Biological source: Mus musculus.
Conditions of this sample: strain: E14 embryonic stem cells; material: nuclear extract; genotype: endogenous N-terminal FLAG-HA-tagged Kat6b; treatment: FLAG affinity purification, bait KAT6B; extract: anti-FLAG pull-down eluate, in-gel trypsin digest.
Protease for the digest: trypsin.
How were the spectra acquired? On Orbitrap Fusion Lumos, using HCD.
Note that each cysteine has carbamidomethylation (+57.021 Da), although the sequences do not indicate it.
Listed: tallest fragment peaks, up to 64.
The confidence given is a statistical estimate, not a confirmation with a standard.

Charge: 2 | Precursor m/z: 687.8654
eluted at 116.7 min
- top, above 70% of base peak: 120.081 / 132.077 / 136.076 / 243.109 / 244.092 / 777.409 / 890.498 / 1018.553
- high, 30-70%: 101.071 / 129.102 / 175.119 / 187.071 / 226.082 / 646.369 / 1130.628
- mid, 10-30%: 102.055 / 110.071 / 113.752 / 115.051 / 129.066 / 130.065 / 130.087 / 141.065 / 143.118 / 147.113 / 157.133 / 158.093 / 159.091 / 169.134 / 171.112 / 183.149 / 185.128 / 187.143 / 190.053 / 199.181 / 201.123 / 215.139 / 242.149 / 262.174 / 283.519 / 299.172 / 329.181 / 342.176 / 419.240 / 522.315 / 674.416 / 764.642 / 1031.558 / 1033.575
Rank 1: GEGLQLMNLMLR
Confidence in the match: firm
PTMs: none; Chemical formula: C58H103N17O17S2; Theoretical neutral mass: 1373.7159 Da; Error: +0.2 ppm; Share of listed intensity explained: 42%; Neutral mass: 1373.716 Da; Residues whose order the peaks leave open: G1-E2, N8-L9, M10-L11
Fragment ions: 244.092 is b3, 890.498 is y7, 777.409 is y6, 1018.553 is y8, 101.071 is immonium Q, 226.082 is b3-H2O, 175.119 is y1, 646.369 is y5, 187.071 is b2, 102.055 is immonium E, 299.172 is internal GLQ, 419.240 is y3, 158.093 is y1-NH3